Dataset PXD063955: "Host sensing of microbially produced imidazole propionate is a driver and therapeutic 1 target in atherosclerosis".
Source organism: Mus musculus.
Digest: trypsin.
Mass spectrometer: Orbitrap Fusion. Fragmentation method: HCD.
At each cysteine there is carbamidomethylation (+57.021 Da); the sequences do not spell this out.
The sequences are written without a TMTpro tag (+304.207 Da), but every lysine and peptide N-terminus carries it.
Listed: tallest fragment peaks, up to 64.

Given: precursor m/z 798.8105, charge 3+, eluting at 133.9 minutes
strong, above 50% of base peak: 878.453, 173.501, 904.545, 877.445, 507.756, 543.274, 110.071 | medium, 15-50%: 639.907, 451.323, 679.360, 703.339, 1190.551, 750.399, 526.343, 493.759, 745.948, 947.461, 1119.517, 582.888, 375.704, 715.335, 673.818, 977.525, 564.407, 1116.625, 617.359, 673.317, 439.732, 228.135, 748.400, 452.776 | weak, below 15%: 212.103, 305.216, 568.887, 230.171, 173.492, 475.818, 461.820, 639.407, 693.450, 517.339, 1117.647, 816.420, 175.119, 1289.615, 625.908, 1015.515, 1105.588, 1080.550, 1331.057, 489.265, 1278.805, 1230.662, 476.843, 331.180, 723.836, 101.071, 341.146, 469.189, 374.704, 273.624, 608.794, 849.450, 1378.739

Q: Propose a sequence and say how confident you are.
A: KNVTLNPDPNEIK (confidence 0.99)

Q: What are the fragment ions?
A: 305.216 [cleaved tag], 341.146 [internal PNE], 451.323 [y1], 452.776 [y5^2], 475.818 [b3^2], 517.339 [b4-18^2], 526.343 [b4^2], 564.407 [y2], 582.888 [b5^2], 639.907 [b6^2], 693.450 [y3], 745.948 [b8^2], 904.545 [y5], 1116.625 [y7], 1230.662 [y8], 1278.805 [b6]

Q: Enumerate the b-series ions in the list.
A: b3, b4, b5, b6 and b8.

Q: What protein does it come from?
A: Isopentenyl-diphosphate Delta-isomerase 1 (Idi1, P58044), residues 157 to 169.

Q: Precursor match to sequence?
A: Theoretical m/z 798.8106; mass error -0.1 ppm.

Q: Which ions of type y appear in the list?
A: y1, y2, y3, y5, y7 and y8.